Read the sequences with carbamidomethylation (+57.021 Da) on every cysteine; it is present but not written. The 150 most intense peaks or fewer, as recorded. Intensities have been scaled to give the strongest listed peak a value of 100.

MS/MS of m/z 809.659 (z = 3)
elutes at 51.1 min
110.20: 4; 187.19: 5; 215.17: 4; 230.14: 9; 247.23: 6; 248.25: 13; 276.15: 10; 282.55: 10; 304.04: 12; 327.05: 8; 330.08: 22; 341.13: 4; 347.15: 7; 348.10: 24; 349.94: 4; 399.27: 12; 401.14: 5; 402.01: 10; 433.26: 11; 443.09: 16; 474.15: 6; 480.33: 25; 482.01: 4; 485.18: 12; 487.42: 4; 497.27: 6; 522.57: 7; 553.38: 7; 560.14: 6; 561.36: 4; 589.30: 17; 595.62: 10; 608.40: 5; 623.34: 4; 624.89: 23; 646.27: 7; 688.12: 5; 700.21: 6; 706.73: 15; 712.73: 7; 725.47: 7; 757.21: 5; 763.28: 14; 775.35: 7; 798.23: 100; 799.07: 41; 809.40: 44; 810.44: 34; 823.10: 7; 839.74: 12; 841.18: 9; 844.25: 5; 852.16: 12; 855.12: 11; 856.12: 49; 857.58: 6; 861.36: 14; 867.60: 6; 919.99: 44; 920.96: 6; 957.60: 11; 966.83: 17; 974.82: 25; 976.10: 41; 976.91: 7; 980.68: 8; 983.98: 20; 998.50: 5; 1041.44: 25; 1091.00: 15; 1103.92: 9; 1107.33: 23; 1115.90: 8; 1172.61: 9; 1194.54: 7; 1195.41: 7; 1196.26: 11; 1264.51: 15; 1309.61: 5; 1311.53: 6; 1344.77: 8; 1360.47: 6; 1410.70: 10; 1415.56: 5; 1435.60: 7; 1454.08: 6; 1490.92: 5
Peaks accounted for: 110.20 imm. H, 247.23 b2, 276.15 y2, 330.08 b3-H2O, 348.10 b3, 399.27 y10³⁺, 433.26 a4, 443.09 b4-H2O, 480.33 y4, 589.30 b5, 646.27 y11-H2O²⁺, 700.21 b6-H2O, 798.23 y14²⁺, 852.16 b15²⁺, 855.12 y15²⁺, 919.99 y16²⁺, 974.82 b17²⁺ or y17-H2O²⁺, 983.98 y17²⁺, 1091.00 y19²⁺, 1107.33 y9, 1194.54 y10, 1309.61 y11, 1410.70 y12
Call: MDTIQEDPSTDSHMDEDGFEK [high, 99%]
PTMs: none
Share of listed intensity explained: 38%
From protein: Disintegrin and metalloproteinase domain-containing protein 17 (ADAM17, P78536)
Taxon: Homo sapiens
Neutral mass: 2425.955 Da
Order not fixed by the main ion series: M1-D2, P8-S9, H13-D15, E16-D17, G18-F19, E20-K21

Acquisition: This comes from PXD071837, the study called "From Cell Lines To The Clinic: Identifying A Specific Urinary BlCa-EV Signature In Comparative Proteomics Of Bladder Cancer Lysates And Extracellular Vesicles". Sample source (organism): Homo sapiens. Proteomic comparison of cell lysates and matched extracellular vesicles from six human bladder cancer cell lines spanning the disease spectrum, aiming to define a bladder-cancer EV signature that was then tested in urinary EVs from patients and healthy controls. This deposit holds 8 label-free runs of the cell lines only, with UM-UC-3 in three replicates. Protein digestion was performed with trypsin. The spectra come from Orbitrap Eclipse, and fragmentation was by HCD. Fragment tolerance: 0.5 m/z.